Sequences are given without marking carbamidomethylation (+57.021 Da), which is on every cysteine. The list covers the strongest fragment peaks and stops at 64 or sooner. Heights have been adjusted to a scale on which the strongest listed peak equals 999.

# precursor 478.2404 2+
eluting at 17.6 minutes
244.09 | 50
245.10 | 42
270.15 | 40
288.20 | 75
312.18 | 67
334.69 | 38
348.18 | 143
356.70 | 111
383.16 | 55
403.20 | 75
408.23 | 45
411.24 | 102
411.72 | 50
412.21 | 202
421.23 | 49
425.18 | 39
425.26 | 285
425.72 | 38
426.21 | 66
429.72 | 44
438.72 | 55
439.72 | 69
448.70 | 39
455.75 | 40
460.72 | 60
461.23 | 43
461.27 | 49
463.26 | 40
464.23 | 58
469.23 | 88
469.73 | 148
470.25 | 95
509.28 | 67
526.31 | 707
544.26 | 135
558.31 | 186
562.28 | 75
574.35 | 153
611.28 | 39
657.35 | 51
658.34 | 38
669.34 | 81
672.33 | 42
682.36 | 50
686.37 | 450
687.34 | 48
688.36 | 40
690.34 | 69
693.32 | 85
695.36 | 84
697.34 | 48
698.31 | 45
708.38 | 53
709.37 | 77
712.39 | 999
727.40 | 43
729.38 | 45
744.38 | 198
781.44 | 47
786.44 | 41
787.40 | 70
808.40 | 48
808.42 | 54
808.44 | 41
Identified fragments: y5 (712.39) | y4 (526.31) | y3 (425.26) | y6-17(2+) (412.21) | precursor-17(2+) (469.73) | y5-17(2+) (348.18) | y5(2+) (356.70) | precursor-18(2+) (469.23) | y5-17 (695.36) | y2 (288.20) | y4-17 (509.28) | y6-18(2+) (411.72) | b2 (244.09) | y3-17 (408.23)
First choice: DQWTHLR - 90%
Modified residues: none
Molecular formula: C42H62N14O12
Precursor error: -1.0 ppm
Matched intensity: 46%
Cleavages seen: 4 of 6
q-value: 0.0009
Residues the ladder does not order: D1-Q2, L6-R7

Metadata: Organism(s): Flavobacterium sp. F52. Sample conditions: strain: DSM2064 (UW101); material: whole cells; medium: minimal A medium with xyloglucan. enzyme=trypsin. These spectra were measured on Orbitrap Fusion.